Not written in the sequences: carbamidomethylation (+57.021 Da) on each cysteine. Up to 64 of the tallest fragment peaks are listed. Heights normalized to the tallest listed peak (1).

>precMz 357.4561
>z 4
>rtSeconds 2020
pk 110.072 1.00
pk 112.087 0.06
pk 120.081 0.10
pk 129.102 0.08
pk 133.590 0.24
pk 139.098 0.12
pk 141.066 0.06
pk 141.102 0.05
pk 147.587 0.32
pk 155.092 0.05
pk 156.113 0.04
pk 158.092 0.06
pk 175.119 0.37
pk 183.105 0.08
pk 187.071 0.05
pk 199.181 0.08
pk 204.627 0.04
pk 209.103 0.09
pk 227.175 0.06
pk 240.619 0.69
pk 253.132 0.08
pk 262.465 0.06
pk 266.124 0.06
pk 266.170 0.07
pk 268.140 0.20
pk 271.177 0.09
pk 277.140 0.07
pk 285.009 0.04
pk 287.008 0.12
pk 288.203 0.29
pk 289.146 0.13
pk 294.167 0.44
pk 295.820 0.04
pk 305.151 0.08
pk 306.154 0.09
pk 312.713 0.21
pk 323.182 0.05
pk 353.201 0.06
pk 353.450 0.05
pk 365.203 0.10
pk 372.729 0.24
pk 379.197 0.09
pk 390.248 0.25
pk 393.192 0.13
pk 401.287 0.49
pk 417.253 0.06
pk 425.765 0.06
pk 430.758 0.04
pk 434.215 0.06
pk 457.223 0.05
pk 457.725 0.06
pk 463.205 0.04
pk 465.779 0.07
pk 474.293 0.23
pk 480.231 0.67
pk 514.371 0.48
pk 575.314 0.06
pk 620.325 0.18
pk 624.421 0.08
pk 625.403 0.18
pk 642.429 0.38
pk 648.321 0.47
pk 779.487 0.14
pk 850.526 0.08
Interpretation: RHADPAHQLLLR 99%
Modified residues: none | Elemental formula: C62H103N23O16 | Organism: Homo sapiens | Order taken from the database: R1-H2
Labelled peaks:
* 175.119 = y(1)
* 288.203 = y(2)
* 401.287 = y(3)
* 514.371 = y(4)
* 642.429 = y(5)
* 779.487 = y(6)
* 390.248 = y(6)++
* 850.526 = y(7)
* 425.765 = y(7)++
* 474.293 = y(8)++
* 294.167 = b(2)
* 147.587 = b(2)++
* 365.203 = b(3)
* 183.105 = b(3)++
* 480.231 = b(4)
* 240.619 = b(4)++
* 289.146 = b(5)++
* 648.321 = b(6)
* 393.192 = b(7)++
* 262.465 = b(7)+++
* 457.223 = b(8)++
* 305.151 = b(8)+++
* 158.092 = y(1)-NH3
* 271.177 = y(2)-NH3
* 625.403 = y(5)-NH3
* 417.253 = y(7)-NH3++
* 465.779 = y(8)-NH3++
* 277.140 = b(2)-NH3
* 463.205 = b(4)-NH3
* 266.170 = a(2)
* 620.325 = a(6)
* 353.201 = p-NH3++++
* 187.071 = int(AD)
* 199.181 = int(LL-CO)
* 209.103 = int(HA)
* 227.175 = int(LL)
* 266.124 = int(HQ)
* 306.154 = int(PAH)
* 434.215 = int(PAHQ)
* 110.072 = immonium H
* 112.087 = immonium R-NH3
* 353.450 = p-NH3++++ isotope

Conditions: Source species: Homo sapiens. Ion dissociation was performed by HCD.